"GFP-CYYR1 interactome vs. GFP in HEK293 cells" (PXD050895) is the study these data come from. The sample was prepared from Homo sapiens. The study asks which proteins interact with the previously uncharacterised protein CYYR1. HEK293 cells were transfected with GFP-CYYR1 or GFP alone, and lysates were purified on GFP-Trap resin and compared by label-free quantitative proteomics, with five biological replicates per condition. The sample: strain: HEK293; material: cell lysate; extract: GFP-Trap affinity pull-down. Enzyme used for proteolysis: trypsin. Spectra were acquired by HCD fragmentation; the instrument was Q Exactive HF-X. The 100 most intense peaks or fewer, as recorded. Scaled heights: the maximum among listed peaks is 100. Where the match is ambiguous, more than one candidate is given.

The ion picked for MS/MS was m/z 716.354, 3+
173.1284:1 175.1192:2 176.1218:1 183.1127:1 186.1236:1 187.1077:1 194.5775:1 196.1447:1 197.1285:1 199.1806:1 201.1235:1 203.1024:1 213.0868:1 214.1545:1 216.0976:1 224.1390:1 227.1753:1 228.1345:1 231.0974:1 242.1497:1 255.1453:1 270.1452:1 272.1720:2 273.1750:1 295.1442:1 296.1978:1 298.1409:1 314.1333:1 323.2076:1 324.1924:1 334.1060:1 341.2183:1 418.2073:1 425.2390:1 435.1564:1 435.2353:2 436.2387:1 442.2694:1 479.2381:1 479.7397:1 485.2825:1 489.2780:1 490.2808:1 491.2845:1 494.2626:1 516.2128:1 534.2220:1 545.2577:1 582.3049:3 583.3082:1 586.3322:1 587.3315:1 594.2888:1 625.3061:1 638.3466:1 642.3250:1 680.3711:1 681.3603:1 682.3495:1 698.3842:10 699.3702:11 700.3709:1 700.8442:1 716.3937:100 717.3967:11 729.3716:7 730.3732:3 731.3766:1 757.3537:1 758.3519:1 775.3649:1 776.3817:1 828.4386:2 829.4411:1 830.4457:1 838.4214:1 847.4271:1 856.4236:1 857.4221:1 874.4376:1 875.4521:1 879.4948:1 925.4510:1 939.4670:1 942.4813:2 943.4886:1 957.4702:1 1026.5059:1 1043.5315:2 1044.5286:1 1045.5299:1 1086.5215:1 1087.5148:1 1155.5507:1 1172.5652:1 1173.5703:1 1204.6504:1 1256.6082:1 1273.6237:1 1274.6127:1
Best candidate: QLVTSMDVTETNVFFYPR
Chance of being right: 99%
Runners-up: -
PTMs: none
Molecular formula: C97H147N23O30S
Matched intensity: 26%
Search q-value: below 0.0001
Taxon: Homo sapiens
Observed mass: 2146.040 Da
Peaks accounted for: y1 at 175.1192 | y2 at 272.1720 | y3 at 435.2353 | y4 at 582.3049 | y5 at 729.3716 | y6 at 828.4386 | y7 at 942.4813 | y8 at 1043.5315 | y9 at 1172.5652 | y10 at 1273.6237 | b2 at 242.1497 | b3 at 341.2183 | b4 at 442.2694 | b7 at 775.3649 | b8 at 874.4376 | y2-NH3 at 255.1453 | y3-NH3 at 418.2073 | y7-NH3 at 925.4510 | y8-NH3 at 1026.5059 | y9-NH3 at 1155.5507 | y10-NH3 at 1256.6082 | b2-H2O at 224.1390 | b3-H2O at 323.2076 | b3-NH3 at 324.1924 | b4-NH3 at 425.2390 | b6-H2O at 642.3250 | b7-H2O at 757.3537 | b8-H2O at 856.4236 | b9-H2O at 957.4702 | b10-H2O at 1086.5215 | a2 at 214.1545 | internal-VT-CO at 173.1284 | internal-VT-H2O at 183.1127 | internal-VT at 201.1235 | internal-TE-CO at 203.1024 | internal-TE-H2O at 213.0868 | internal-TN at 216.0976 | internal-TE at 231.0974 | internal-FF at 295.1442 | internal-SMD at 334.1060 | internal-TSMD at 435.1564 | y1 iso1 at 176.1218 | y2 iso1 at 273.1750 | y3 iso1 at 436.2387 | y4 iso1 at 583.3082 | y5 iso1 at 730.3732 | y5 iso2 at 731.3766 | b7-H2O iso1 at 758.3519 | y6 iso1 at 829.4411 | y6 iso2 at 830.4457 | b8-H2O iso1 at 857.4221 | y7 iso1 at 943.4886 | y8 iso1 at 1044.5286 | y8 iso2 at 1045.5299 | y9 iso1 at 1173.5703